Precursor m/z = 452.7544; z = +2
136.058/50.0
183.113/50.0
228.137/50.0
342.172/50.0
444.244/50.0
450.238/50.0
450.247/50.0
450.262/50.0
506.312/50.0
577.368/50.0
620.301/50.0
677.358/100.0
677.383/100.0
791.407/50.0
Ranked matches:
1) INNLAFGR 98%
Elemental formula: C40H65N13O11 | Calculated mass: 903.4926 Da | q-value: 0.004 | Neutral mass: 903.494 Da | Peptide ends: one end was not made by the enzyme
Interpreted peaks: y6 677.383 | b2 228.137 | b3 342.172 | p-NH3^2 444.244 | y4 450.247 | y7 791.407

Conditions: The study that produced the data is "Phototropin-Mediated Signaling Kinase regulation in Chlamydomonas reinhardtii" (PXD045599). Sample organism: Chlamydomonas reinhardtii. Proteins were proteolysed with trypsin. For these measurements the instrument was TripleTOF 5600.